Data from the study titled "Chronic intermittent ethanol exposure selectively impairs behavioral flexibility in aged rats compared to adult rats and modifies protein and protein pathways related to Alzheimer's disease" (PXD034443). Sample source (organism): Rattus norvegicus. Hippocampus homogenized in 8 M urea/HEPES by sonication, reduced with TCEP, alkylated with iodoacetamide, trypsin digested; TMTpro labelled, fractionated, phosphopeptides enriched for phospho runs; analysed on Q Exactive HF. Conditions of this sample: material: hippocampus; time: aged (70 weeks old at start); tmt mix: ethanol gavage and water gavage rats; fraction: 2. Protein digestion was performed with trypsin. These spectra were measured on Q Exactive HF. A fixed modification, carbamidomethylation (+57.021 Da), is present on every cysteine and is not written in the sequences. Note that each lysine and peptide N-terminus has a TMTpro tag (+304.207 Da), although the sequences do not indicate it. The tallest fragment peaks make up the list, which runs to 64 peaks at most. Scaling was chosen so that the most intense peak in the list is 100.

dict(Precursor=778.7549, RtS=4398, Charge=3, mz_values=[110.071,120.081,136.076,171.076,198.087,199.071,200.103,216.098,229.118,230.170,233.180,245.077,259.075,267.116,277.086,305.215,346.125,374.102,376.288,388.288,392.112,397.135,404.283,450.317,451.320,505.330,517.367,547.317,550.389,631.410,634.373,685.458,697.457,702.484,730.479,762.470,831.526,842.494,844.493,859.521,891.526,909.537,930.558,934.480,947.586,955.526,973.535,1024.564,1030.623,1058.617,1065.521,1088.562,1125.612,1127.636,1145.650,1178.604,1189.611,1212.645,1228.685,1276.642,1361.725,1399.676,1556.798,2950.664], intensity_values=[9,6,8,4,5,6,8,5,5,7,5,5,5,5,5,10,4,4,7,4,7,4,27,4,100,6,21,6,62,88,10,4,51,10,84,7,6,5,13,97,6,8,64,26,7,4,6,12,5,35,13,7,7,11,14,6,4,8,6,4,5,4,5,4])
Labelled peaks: 451.320 [y1+], 550.389 [y2+], 697.457 [y3+], 844.493 [y4+], 973.535 [y5+], 1088.562 [y6+], 1189.611 [y7+], 1276.642 [y8+], 404.283 [b1+], 517.367 [b2+], 631.410 [b3+], 730.479 [b4+], 859.521 [b5+], 930.558 [b6+], 1058.617 [b7+], 1145.650 [b8+], 1361.725 [b10+], 909.537 [y5-CH4SO+], 955.526 [y5-H2O+], 1024.564 [y6-CH4SO+], 1125.612 [y7-CH4SO+], 1212.645 [y8-CH4SO+], 842.494 [b5-NH3+], 1127.636 [b8-H2O+], 1228.685 [b9-H2O+], 376.288 [a1+], 702.484 [a4+], 831.526 [a5+], 1030.623 [a7+], 198.087 [QS-H2O internal], 200.103 [AQ internal], 216.098 [QS internal], 229.118 [VE internal], 245.077 [DE internal], 259.075 [EM[+15.9949]-H2O internal], 277.086 [EM[+15.9949] internal], 346.125 [TDE internal], 374.102 [DEM[+15.9949]-H2O internal], 392.112 [DEM[+15.9949] internal], 120.081 [immonium F], 305.215 [tag ion]
Assignment: VLNVEAQSTDEM[+15.9949]FVK 0.99
Chemical formula: C90[13C]14H170N20[15N]4O33S
Mass error: -0.2 ppm
Bonds covered: 14 of 14
Protein: Leukocyte surface antigen CD47 (Cd47, P97829)
Protein positions: 43-57
Species: Rattus norvegicus
Stretches of unproven order: none